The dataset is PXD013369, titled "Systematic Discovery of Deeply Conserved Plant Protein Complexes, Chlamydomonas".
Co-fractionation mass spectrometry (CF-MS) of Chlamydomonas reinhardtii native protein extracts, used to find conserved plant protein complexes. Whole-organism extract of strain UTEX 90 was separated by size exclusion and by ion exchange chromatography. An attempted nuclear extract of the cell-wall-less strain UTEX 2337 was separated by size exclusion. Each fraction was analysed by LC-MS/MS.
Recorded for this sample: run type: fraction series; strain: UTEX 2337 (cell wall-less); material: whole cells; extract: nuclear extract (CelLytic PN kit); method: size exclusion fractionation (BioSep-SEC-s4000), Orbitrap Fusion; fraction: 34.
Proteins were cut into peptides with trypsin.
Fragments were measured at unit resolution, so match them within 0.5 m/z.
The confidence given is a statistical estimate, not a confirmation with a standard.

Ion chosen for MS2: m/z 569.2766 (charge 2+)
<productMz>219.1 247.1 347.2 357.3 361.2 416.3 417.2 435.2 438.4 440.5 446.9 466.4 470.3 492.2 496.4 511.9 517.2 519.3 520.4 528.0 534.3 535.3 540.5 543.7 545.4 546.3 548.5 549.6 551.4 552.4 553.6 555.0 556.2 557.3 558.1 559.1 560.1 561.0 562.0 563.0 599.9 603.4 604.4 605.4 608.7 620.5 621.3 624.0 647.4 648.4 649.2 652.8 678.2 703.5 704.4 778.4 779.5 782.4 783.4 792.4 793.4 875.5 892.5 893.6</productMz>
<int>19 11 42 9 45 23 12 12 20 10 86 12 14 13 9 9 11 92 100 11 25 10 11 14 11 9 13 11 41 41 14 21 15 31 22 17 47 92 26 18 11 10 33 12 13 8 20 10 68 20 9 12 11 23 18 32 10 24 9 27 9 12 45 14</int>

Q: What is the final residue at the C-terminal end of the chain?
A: K, that is, lysine.

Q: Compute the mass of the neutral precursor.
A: 1136.539 Da, where the mass equals 2 times (m/z − 1.00728).

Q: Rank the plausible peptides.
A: (pyro)-QHSVVSTPDGK
Confidence in the match: near certain

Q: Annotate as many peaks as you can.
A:
y4: 416.3
b4: 435.2
y5 or b5-NH3: 517.2
b5: 534.3
b5 iso1: 535.3
prec-H2O(2+): 560.1
b6-H2O: 603.4
y6: 604.4
y6 iso1: 605.4
b6: 621.3
y7: 703.5

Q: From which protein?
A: Aminomethyltransferase (CHLRE_03g193750v5, A0A2K3DYI9), residues 343 to 353.

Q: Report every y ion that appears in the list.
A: y4, y6 and y7.

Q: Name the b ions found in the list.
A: b4, b5 and b6.